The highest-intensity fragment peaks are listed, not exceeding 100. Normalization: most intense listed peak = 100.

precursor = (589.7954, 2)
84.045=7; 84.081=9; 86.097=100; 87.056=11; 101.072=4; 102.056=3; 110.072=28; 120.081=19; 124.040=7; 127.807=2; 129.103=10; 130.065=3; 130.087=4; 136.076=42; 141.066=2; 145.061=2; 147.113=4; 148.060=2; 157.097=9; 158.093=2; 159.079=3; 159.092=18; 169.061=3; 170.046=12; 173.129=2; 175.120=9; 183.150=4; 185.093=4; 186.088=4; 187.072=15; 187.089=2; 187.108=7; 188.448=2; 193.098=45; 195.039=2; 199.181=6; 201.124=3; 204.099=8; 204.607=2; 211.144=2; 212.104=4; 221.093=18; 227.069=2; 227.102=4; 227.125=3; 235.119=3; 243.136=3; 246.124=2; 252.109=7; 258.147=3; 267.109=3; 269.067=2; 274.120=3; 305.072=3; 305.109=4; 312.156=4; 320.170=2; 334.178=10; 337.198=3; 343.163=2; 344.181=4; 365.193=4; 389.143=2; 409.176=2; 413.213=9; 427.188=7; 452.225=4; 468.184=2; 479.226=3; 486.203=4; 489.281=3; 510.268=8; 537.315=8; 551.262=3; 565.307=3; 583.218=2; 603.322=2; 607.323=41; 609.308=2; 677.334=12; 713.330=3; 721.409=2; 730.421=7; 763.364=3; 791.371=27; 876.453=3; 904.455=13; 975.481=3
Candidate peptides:
- [Gln->pyro-Glu]-QDISIHNIANA [almost certain]
Modifications: cyclisation to pyroglutamate on the N-terminus | Formula: C50H79N15O18 | Error: +3.0 ppm | Explained intensity: 37% | Protein: Amidophosphoribosyltransferase (SMACR_04380, A0A8S8ZJQ4) | Location: 536-546 | Observed mass: 1177.576 Da
Identified fragments:
a1	84.045
L/I immonium	86.097
N immonium	87.056
Q immonium	101.072
H immonium	110.072
y2-H2O	186.088
y2-NH3	187.072
y2	204.099
b2	227.069
a3	312.156
y6++	320.170
IHN internal	365.193
b4-H2O	409.176
b4	427.188
b6	677.334
b7	791.371
b8	904.455
b9	975.481

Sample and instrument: Organism(s): Sordaria macrospora. Sample conditions: genotype: wild type; medium: SWG medium. Digestion of the proteins employed trypsin. Instrument used: Q Exactive HF. Fragmentation used: HCD.